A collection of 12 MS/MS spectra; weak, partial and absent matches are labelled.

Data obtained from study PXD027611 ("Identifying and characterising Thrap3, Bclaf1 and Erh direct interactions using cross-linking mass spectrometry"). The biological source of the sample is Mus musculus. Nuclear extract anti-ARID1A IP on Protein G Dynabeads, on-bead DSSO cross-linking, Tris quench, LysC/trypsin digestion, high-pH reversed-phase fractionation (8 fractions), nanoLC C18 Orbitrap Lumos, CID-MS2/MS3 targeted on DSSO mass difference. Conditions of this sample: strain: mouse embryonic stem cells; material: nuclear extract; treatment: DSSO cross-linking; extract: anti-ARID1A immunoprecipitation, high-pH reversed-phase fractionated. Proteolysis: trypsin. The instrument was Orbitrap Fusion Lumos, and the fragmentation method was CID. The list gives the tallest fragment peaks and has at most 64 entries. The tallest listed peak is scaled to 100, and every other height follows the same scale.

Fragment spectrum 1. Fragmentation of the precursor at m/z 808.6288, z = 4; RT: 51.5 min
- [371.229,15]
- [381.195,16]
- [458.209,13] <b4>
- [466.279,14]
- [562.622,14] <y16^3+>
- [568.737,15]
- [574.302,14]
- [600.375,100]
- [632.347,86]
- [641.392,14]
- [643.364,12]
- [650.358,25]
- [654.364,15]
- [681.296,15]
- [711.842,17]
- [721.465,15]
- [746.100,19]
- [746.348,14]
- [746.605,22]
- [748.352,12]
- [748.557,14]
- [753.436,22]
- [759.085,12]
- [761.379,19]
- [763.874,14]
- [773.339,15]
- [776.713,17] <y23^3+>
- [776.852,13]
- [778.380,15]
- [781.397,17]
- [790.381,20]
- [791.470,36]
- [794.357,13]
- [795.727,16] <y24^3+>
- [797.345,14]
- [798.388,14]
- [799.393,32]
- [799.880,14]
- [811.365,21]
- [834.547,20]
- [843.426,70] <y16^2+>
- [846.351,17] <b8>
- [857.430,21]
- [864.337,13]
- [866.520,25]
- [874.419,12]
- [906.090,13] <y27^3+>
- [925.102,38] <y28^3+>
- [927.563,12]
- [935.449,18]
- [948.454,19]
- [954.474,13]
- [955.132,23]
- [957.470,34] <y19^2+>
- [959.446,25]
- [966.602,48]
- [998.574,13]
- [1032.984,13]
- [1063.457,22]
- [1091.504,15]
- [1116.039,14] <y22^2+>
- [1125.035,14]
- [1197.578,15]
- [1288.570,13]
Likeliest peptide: MTPQGPSM(+15.99)GPPGYGGNPSVRPGLAQSGMDQSR selected as M+1
Confidence: 30%

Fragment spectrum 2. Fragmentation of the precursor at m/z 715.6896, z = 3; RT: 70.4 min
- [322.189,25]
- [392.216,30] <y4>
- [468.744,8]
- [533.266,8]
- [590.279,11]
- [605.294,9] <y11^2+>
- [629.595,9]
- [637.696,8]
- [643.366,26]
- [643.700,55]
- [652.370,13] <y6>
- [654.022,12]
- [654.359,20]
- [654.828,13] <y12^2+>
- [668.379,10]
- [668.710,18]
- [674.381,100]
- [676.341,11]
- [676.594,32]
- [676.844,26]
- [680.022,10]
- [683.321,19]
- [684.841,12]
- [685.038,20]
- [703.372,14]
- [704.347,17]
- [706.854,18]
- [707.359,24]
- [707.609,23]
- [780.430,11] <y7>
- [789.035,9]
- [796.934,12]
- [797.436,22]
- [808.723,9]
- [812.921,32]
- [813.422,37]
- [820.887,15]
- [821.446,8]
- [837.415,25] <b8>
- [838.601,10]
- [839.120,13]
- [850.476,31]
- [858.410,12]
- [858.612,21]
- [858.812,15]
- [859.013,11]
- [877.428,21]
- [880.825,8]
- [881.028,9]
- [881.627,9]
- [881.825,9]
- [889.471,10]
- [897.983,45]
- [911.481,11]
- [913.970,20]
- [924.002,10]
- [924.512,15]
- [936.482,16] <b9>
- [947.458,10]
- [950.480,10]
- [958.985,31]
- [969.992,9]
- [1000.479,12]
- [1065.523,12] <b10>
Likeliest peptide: LGE(-18.01)DNINVVEGNEQFISASK
Confidence: 20%
Lower-ranked matches: LGED(-18.01)NINVVEGNEQFISASK - 20%
The doubt is over which residue is modified.

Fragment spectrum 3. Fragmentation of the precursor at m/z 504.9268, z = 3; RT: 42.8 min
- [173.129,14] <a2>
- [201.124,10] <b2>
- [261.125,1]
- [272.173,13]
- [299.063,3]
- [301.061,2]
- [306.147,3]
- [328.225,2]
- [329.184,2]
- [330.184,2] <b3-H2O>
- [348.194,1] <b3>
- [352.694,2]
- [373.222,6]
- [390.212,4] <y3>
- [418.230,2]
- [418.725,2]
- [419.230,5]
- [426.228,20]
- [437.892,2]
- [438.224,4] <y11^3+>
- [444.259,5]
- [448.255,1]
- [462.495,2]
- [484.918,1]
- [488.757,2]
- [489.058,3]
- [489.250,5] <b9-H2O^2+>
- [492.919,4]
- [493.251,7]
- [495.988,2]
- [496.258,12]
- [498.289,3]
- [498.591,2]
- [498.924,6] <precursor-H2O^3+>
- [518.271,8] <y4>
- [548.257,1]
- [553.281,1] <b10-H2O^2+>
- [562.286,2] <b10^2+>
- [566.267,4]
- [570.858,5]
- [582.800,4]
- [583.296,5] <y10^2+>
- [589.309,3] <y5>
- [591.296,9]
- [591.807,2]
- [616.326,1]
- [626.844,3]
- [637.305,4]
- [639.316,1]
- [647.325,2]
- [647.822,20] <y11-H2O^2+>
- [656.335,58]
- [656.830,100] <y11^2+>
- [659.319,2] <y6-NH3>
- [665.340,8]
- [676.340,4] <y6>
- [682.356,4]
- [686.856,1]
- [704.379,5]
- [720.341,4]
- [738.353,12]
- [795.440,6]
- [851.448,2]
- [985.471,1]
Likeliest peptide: SIFQHIQ(-17.03)SAQSQR
Confidence: 25%
Lower-ranked matches: SIFQ(-17.03)HIQSAQSQR - 25%
The doubt is over which residue is modified.

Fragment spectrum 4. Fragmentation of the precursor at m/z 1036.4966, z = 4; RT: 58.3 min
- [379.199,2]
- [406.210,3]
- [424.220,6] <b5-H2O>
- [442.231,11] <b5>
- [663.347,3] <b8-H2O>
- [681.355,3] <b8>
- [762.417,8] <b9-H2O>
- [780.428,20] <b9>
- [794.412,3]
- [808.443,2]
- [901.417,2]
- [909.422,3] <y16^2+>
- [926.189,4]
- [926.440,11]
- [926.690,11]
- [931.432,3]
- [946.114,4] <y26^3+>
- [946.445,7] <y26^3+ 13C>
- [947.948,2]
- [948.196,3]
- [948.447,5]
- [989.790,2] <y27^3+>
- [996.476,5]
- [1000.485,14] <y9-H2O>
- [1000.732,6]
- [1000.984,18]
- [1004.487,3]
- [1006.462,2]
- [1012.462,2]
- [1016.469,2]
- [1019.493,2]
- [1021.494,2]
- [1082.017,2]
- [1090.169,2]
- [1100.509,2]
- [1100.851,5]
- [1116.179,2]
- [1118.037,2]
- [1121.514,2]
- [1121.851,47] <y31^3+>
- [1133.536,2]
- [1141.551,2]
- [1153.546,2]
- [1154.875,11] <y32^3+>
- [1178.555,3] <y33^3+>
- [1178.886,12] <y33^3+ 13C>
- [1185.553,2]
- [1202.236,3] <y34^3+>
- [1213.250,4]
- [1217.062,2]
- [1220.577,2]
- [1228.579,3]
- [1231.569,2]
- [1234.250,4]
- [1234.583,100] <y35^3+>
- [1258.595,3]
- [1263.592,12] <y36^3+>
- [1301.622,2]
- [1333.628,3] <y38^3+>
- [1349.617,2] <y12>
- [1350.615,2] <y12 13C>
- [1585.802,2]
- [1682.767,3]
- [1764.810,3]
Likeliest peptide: SGPLSPAAVPGNQMPPRPPSGQSDSIMHPSM(+15.99)NQSSIAQDR
Confidence: 20%
Lower-ranked matches: SGPLSPAAVPGNQMPPRPPSGQSDSIM(+15.99)HPSMNQSSIAQDR - 10%; SGPLSPAAVPGNQM(+15.99)PPRPPSGQSDSIMHPSMNQSSIAQDR - 5%
The doubt is over which residue is modified.

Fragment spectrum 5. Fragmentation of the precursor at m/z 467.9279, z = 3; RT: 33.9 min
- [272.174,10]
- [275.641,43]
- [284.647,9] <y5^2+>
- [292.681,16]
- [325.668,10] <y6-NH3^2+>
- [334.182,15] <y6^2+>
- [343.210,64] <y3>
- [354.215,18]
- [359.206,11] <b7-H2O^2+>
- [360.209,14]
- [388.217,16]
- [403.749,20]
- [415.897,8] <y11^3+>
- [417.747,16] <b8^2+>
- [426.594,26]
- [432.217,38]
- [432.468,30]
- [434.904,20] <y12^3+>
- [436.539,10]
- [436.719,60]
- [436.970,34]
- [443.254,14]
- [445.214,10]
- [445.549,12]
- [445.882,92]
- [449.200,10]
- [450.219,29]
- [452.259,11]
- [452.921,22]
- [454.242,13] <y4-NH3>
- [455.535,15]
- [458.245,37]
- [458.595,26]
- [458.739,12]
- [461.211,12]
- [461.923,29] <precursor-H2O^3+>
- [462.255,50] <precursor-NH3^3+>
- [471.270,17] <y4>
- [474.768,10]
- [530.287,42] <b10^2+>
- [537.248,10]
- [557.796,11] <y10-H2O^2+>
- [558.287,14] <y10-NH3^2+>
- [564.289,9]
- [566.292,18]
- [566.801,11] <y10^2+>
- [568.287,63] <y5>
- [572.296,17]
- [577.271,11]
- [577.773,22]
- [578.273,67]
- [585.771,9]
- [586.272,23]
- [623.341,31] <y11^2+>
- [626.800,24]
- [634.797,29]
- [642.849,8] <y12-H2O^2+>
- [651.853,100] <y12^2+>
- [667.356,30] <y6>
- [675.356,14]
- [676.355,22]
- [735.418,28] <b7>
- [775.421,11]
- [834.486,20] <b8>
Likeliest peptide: VGIQHSLVN(-17.03)QPAR
Confidence: 55%
Lower-ranked matches: VGIQHSLVNQ(-17.03)PAR - 20%
The doubt is over which residue is modified.

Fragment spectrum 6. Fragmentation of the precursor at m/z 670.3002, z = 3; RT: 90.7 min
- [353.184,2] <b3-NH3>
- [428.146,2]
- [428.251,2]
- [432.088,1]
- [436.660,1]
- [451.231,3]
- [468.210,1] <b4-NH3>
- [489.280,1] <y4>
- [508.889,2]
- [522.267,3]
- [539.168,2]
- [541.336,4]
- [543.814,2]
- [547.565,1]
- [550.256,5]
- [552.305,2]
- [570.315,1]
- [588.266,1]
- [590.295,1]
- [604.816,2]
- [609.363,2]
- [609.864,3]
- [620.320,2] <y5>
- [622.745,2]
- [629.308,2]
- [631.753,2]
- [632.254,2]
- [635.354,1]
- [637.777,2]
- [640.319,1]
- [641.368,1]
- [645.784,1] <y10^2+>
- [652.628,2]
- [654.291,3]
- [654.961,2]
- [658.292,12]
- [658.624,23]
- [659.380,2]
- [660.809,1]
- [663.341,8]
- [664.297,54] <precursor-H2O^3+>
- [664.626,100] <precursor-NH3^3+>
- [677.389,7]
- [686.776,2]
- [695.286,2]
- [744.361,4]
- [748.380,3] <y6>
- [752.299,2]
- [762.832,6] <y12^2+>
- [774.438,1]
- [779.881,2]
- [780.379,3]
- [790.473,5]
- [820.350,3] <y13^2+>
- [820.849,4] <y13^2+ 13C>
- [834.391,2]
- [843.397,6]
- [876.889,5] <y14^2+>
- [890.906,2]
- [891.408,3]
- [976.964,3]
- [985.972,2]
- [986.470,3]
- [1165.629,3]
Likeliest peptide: QQLDSFDEFIQMSVQR with a calcium ion in place of two protons (+37.947 Da); the site is not settled
Confidence: 40%

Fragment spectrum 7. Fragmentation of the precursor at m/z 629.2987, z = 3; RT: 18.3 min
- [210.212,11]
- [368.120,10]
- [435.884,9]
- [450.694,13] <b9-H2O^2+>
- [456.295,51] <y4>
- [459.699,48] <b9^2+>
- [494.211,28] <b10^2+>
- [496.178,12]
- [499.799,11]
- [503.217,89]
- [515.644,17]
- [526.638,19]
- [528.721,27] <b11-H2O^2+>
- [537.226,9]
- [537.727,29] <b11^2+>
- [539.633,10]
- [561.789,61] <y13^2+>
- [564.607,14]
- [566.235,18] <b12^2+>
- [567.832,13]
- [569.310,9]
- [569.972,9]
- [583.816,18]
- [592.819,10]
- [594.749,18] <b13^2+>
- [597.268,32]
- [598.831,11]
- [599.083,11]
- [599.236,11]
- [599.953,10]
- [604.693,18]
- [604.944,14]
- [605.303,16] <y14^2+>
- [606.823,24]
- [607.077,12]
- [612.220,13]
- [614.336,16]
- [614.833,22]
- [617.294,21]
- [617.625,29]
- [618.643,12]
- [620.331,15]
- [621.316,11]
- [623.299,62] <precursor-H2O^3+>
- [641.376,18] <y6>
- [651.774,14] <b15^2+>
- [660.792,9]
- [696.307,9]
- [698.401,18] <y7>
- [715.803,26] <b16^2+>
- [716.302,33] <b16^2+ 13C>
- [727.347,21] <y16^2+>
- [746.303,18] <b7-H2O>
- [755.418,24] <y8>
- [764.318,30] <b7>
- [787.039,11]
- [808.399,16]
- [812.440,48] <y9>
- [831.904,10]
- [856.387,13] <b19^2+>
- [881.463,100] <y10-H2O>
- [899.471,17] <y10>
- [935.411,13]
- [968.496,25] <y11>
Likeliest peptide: SHHAPM(+15.99)SPGS(-18.01)SGGGGQPLAR
Confidence: 50%
Lower-ranked matches: SHHAPM(+15.99)SPGSS(-18.01)GGGGQPLAR - 35%
The doubt is over which residue is modified.

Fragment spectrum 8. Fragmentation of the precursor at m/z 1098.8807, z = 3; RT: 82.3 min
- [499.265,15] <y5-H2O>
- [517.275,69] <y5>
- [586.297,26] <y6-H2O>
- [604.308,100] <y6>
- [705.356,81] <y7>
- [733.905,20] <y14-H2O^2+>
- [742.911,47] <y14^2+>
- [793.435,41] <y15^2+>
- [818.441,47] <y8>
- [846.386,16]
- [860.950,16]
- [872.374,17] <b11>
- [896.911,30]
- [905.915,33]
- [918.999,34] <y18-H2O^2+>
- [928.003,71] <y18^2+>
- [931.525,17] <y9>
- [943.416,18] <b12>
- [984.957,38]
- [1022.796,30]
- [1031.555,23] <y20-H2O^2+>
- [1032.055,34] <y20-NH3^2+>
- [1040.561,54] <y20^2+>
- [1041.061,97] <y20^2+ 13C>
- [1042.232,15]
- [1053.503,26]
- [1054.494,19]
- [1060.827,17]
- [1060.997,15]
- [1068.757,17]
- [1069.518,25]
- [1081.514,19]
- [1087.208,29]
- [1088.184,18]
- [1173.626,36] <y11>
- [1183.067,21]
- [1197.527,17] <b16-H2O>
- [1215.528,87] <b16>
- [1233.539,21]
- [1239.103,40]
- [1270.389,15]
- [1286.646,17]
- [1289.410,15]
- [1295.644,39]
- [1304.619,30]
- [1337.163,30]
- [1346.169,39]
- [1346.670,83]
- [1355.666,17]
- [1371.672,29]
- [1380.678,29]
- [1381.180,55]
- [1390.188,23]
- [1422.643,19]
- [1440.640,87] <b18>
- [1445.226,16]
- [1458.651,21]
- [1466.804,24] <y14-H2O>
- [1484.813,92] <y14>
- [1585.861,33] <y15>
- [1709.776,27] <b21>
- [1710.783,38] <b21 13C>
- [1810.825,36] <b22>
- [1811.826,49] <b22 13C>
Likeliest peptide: FGAMGGGGPS(-18.01)AAGGGTPQPTATPTLNQLLTSPSSAR
Confidence: 25%

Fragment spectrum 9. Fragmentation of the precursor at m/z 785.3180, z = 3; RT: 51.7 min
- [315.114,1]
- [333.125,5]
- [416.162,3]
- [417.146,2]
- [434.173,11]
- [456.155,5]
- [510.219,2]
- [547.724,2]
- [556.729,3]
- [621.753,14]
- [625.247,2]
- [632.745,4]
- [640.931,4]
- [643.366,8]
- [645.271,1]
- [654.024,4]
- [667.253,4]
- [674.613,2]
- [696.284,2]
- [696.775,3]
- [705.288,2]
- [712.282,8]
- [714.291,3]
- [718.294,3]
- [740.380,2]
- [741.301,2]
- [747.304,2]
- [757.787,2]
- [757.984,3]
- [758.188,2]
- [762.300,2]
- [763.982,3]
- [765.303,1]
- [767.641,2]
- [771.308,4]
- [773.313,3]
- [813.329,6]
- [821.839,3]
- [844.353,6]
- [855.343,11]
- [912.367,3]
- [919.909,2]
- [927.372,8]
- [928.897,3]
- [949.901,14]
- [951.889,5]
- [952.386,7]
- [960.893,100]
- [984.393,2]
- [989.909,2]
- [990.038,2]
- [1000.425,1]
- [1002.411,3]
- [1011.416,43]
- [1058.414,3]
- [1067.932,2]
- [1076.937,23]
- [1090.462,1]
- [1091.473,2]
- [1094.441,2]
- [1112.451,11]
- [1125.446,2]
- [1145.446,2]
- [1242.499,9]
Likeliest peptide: unassigned

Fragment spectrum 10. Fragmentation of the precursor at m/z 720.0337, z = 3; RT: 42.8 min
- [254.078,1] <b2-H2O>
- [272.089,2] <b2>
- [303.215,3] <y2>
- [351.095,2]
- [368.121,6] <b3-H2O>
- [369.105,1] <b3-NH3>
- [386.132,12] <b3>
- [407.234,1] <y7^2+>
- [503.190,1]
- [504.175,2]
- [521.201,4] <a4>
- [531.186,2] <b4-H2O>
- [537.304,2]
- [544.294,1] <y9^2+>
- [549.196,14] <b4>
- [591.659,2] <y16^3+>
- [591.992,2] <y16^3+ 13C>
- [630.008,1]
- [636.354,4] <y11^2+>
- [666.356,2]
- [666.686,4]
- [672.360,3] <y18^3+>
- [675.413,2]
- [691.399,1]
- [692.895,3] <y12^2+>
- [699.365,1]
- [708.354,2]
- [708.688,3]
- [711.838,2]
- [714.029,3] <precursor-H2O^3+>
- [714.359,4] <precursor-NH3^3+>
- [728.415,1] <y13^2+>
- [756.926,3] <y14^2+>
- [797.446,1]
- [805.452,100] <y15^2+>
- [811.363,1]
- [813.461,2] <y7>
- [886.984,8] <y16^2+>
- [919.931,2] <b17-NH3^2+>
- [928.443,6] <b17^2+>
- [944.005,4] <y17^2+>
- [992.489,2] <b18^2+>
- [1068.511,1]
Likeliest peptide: (+27.99)-DQNYPGAIAIHHPNVAEKR
Confidence: 80%

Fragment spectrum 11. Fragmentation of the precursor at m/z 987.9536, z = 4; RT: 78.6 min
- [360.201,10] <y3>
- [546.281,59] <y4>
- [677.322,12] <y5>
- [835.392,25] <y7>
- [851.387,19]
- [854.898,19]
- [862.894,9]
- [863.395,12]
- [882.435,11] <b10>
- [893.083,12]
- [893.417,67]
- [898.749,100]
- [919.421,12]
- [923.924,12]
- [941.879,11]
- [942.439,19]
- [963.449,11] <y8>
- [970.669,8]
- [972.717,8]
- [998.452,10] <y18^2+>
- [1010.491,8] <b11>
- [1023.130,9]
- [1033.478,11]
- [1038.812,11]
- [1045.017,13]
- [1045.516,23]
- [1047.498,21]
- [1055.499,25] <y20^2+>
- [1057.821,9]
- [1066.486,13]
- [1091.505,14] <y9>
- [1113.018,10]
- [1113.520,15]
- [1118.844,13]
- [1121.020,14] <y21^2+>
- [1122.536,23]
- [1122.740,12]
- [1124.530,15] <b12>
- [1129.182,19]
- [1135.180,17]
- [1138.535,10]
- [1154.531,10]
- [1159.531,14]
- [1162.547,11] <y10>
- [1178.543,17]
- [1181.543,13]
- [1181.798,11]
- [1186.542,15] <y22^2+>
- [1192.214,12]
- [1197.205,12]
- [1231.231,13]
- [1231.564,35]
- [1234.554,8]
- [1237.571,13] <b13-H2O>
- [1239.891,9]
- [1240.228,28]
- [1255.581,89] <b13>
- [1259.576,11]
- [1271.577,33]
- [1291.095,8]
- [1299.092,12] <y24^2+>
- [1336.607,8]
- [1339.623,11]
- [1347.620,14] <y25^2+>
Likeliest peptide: VSAPPGSSAQQNMPPQMMGGPIQASAEVAQQGTMWQGR with a potassium ion in place of a proton (+37.956 Da) (unlocalised)
Confidence: 40%

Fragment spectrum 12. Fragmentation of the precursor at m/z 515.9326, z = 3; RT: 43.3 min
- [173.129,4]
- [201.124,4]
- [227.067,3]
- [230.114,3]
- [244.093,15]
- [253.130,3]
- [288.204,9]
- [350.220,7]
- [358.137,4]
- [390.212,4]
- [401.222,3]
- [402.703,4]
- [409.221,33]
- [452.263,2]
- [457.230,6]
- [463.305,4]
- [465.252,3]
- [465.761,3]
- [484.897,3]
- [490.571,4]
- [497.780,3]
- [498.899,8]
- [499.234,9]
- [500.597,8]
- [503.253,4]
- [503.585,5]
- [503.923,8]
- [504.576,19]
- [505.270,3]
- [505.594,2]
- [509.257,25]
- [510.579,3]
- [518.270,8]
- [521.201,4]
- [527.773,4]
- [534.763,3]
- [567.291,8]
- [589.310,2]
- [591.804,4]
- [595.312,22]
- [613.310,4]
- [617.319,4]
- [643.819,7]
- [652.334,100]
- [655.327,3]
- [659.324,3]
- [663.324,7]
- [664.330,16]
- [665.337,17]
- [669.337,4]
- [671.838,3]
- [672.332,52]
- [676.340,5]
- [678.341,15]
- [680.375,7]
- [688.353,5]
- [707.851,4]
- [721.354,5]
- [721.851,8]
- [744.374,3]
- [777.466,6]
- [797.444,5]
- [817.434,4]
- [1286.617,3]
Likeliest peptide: no reliable match